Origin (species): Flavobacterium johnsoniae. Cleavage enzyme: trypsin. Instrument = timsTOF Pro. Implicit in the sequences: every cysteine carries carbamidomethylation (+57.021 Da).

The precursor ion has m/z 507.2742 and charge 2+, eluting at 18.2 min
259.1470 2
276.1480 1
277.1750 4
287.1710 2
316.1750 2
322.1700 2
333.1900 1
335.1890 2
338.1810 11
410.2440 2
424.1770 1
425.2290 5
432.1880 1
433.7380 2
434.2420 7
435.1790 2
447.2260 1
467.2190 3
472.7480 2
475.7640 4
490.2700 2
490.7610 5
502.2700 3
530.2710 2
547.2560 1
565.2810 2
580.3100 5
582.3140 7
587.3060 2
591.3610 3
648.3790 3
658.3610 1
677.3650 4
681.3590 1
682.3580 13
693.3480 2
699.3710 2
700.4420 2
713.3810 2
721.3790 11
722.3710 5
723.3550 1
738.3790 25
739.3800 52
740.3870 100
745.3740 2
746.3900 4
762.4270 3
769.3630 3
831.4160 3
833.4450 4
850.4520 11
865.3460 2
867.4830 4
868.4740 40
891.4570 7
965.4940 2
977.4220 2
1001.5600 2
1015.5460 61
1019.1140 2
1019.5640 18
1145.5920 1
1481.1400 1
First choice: FKGTLEYR
Confidence in the match: probable
Bonds covered: 6 of 7; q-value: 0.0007; Species: Flavobacterium johnsoniae
Explained peaks:
259.1470 b2-NH3
333.1900 b3
338.1810 y2
425.2290 y7-NH3++
433.7380 y7++
434.2420 b4
467.2190 y3
580.3100 y4
658.3610 b6-H2O
681.3590 y5
738.3790 y6